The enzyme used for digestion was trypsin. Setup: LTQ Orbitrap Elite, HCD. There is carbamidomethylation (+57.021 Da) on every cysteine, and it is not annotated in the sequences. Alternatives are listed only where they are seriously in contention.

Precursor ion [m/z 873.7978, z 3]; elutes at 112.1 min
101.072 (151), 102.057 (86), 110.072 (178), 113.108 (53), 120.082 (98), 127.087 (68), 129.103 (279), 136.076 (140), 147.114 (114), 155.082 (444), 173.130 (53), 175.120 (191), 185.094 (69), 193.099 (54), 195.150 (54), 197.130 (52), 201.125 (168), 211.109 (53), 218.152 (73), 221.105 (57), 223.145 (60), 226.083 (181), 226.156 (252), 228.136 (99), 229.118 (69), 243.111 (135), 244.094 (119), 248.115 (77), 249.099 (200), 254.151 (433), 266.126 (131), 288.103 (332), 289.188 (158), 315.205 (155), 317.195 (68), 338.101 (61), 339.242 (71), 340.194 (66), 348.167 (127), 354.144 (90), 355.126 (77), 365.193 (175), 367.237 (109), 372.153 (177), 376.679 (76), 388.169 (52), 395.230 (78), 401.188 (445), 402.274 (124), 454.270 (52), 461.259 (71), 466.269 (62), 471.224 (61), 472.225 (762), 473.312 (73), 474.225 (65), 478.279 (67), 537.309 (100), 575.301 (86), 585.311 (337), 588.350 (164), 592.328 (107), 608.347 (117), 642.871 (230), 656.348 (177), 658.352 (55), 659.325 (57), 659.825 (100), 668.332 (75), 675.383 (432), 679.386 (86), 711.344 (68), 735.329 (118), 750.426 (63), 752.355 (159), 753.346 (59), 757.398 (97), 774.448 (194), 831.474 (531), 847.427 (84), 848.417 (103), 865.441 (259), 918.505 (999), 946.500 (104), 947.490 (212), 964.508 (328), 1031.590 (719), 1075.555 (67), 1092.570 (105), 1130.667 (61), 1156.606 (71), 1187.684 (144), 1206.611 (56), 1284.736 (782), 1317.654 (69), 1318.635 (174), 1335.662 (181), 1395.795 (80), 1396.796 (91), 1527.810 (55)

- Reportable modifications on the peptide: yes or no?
  No, nothing to report.

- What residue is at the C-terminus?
  R (arginine).

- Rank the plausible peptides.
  {"QHVLNCLVQNEPGVLSGVSGTLAAR": 0.99}

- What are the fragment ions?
  a1 101.07; imm. E 102.06; imm. H 110.07; internal-PG-CO 127.09; internal-PG 155.08; internal-LS-CO 173.13; y1 175.12; internal-LS 201.13; internal-NE-H2O 226.08; internal-LN 228.14; internal-QN 243.11; internal-NE 244.09; b2-H2O 248.12; b2-NH3 249.10; internal-PGV 254.15; b2 266.13; y3 317.20; b3-NH3 348.17; internal-QNE-H2O 354.14; b3 365.19; internal-PGVL 367.24; internal-QNE 372.15; b6^2 376.68; internal-LNC 388.17; internal-PGVLS 454.27; b4-NH3 461.26; internal-VQNE 471.22; b4 478.28; b5-NH3 575.30; y6 588.35; b5 592.33; y14^2 642.87; y7-NH3 658.35; b11-H2O^2 659.33; b11^2 668.33; y7 675.38; b6-NH3 735.33; b6 752.36; y8 774.45; y9 831.47; b7-H2O 847.43; b7-NH3 848.42; b7 865.44; y10 918.51; b8-H2O 946.50; b8-NH3 947.49; b8 964.51; y11 1031.59; b9 1092.57; y12 1130.67; y13 1187.68; b10 1206.61; y14 1284.74; b11-H2O 1317.65; b11-NH3 1318.64; b11 1335.66; y16 1527.81

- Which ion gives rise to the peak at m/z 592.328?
  mz=592.328; ion=b5; description=the first 5 residues (QHVLN), charge 1+